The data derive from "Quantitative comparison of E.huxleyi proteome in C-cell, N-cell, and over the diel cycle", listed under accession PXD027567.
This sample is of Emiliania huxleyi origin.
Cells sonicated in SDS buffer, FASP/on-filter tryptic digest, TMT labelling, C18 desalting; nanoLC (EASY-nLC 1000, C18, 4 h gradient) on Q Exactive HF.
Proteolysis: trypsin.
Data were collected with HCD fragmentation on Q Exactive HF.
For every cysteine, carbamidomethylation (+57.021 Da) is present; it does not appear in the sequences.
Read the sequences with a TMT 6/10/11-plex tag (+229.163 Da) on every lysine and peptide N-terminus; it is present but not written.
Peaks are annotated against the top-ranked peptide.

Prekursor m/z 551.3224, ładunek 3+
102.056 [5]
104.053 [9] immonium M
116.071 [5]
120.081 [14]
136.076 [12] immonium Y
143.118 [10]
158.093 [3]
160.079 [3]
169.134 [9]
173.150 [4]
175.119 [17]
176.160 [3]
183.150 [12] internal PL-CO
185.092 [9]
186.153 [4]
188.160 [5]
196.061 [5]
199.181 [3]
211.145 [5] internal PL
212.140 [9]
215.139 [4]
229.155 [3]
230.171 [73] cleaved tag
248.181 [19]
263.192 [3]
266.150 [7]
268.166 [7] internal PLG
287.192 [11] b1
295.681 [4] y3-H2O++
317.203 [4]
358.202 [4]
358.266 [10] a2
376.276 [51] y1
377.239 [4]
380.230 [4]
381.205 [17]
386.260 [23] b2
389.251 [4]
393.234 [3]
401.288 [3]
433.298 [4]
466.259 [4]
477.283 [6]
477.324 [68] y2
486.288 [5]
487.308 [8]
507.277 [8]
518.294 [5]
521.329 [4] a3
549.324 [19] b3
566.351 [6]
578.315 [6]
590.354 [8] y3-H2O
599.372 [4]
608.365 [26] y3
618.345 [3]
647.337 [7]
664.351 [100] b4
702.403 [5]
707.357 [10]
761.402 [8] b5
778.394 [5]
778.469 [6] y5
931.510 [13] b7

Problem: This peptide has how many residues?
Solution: It contains 11 residues.

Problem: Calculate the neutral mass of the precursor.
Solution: 1650.945 Da, calculated as (m/z − 1.00728) × 3.

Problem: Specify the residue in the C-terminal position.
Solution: That is lysine (K).

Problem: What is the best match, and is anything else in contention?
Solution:
  GVYDPLGLMTK - 0.99

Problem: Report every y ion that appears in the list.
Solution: y1, y2, y3 and y5.

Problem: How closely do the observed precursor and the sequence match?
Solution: Compared with the calculated m/z (551.3213), the error amounts to +2.0 ppm.

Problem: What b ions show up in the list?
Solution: b1, b2, b3, b4, b5 and b7.